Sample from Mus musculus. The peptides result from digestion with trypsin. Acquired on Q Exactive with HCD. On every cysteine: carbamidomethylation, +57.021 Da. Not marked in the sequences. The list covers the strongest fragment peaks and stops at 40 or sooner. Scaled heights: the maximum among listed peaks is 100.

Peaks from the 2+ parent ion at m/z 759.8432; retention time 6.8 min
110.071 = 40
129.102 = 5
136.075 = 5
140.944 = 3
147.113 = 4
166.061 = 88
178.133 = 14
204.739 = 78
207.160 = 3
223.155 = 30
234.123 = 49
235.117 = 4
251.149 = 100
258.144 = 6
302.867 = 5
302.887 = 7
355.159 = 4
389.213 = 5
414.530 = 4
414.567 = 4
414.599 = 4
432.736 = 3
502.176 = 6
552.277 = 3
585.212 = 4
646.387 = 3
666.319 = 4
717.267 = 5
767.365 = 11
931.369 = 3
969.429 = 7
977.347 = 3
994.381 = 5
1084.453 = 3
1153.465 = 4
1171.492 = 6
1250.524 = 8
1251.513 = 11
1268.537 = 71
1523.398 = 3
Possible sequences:
1. IHPSDSDTNYNQK | confident
Modified residues: none; Molecular formula: C63H95N19O25; Calculated monoisotopic mass: 1517.6746 Da; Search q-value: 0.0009; Precursor neutral mass: 1517.672 Da
Explained peaks: 110.07 imm H, 129.10 y_1-H2O, 136.08 imm Y, 147.11 y_1, 223.16 a_2, 235.12 internal HP, 251.15 b_2, 258.14 y_2-NH3, 389.21 y_3, 502.18 internal PSDSD, 552.28 y_4, 666.32 y_5, 767.37 y_6, 969.43 y_8, 1084.45 y_9, 1153.47 y_10-H2O, 1171.49 y_10, 1250.52 y_11-H2O, 1251.51 y_11-NH3, 1268.54 y_11